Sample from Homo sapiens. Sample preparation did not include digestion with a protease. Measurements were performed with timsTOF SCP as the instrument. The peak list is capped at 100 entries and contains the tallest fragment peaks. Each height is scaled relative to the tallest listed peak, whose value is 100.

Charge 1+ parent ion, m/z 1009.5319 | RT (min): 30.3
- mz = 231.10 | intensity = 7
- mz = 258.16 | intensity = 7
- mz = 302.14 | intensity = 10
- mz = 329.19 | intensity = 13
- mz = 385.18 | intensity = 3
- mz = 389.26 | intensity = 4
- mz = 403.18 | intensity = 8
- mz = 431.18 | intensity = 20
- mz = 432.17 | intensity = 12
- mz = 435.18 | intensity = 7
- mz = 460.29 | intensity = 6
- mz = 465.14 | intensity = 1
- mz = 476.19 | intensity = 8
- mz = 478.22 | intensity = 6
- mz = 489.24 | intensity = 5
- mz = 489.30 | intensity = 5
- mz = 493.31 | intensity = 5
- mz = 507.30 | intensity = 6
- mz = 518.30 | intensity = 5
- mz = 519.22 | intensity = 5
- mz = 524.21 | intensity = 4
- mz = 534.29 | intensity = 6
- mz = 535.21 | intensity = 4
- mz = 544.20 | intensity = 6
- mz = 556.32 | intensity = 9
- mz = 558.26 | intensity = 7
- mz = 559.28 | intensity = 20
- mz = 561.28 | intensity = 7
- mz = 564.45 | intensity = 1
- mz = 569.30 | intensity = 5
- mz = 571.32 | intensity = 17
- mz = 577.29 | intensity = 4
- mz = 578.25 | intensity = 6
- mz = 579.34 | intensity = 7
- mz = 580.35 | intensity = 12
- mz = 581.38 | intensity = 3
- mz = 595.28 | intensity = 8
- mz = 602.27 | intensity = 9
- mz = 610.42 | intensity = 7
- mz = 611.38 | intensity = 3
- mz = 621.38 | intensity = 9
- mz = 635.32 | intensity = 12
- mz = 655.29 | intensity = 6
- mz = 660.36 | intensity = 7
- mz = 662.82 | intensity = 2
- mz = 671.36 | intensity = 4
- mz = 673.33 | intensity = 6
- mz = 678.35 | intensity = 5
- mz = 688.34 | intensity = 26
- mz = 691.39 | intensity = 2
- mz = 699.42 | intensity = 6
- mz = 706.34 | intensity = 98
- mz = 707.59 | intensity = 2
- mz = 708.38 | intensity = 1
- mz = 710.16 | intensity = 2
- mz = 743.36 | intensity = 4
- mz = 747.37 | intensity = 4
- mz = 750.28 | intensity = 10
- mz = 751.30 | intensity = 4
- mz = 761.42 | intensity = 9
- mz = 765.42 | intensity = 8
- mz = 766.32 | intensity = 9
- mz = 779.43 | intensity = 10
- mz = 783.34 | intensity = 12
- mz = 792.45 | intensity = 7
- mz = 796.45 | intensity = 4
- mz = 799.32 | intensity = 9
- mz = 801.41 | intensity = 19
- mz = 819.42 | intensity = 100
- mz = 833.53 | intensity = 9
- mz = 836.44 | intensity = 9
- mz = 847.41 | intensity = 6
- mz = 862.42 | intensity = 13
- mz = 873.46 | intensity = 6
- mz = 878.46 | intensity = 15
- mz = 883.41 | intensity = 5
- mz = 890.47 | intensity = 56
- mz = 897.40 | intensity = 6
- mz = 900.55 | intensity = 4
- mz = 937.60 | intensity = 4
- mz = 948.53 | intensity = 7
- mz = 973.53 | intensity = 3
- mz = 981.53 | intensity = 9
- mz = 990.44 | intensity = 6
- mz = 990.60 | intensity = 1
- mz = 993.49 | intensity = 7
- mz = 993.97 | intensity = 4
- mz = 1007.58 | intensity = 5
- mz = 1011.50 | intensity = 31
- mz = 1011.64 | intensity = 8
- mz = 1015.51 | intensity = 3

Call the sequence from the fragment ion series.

Precursor m/z 1009.5319 at 1+ works out to 1008.525 Da neutral mass.

y ladder as read from the C-terminus, with water plus a proton (19.018) as the base:
y? 579.34: +560.32 = residues left unassigned
y? 708.38: +129.04 = E
y? 779.43: +71.05 = A
Remaining mass between the last y ion and MH+: 230.10 = a gap consistent with E + T, or M + V

b series, N-terminal residue first, counted from a proton (1.007):
b2 231.10: +230.09 = a gap consistent with E + T, or M + V
b3 302.14: +71.04 = A
b4 431.18: +129.04 = E
b5 559.28: +128.10 = K
b6 706.34: +147.06 = F
b7 819.42: +113.08 = L/I
b8 890.47: +71.05 = A
Last b ion to MH+ minus water: 101.05 = T

That gives [230.09]AEKFLAT; these steps do not settle the rest. Any L could be I.

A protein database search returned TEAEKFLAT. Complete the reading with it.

TE weighs 230.090, for the gap of 230.09.
Total: 1008.513 Da calculated, 1008.525 Da from the precursor.

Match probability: 0.99
Ions assigned: 231.10 (b2); 302.14 (b3); 329.19 (int(AEK)); 389.26 (int(KFL)); 403.18 (a4); 431.18 (b4); 432.17 (b4 isotope); 460.29 (int(KFLA)); 518.30 (int(EKFL)); 559.28 (b5); 579.34 (y5); 678.35 (a6); 688.34 (b6-18); 706.34 (b6); 708.38 (y6); 761.42 (y7-18); 779.43 (y7); 801.41 (b7-18); 819.42 (b7); 890.47 (b8)